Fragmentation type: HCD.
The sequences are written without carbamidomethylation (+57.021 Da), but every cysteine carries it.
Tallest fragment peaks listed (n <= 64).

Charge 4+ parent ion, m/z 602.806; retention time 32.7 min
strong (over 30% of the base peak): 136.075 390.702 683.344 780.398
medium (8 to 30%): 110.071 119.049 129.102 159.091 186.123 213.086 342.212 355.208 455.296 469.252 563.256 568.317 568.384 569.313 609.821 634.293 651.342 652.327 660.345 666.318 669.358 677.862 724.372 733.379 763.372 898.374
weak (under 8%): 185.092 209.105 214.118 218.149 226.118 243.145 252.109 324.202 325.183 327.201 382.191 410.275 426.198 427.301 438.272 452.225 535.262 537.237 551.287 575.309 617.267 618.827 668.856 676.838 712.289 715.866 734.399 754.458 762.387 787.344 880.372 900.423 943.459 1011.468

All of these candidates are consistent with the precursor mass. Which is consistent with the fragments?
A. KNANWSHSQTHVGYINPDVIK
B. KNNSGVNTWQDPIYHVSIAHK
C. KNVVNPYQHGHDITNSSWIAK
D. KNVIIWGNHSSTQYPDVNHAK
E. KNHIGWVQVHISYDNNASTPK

D - KNVIIWGNHSSTQYPDVNHAK.

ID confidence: confident, 99%
Peak identities: {"Imm-H": 110.07, "y1-H2O": 129.10, "Imm-Y": 136.08, "Imm-W": 159.09, "PD-CO internal": 185.09, "NV-CO internal": 186.12, "PD internal": 213.09, "NV internal": 214.12, "y2": 218.15, "b2-NH3": 226.12, "b2": 243.15, "NH internal": 252.11, "b3-H2O": 324.20, "b3-NH3": 325.18, "NVI internal": 327.20, "b3": 342.21, "y3": 355.21, "y7-NH3++": 382.19, "y7++": 390.70, "PDVN internal": 426.20, "a4": 427.30, "b4-NH3": 438.27, "y4-NH3": 452.23, "b4": 455.30, "y4": 469.25, "y5-NH3": 551.29, "PDVNH internal": 563.26, "y5": 568.32, "b5": 568.38, "b10++": 575.31, "b11-H2O++": 609.82, "b11++": 618.83, "PDVNHA internal": 634.29, "b12-H2O++": 660.35, "y6-NH3": 666.32, "y6": 683.34, "b13-H2O++": 724.37, "b13++": 733.38, "b6": 754.46, "y7-H2O": 762.39, "y7-NH3": 763.37, "y7": 780.40, "y8": 943.46}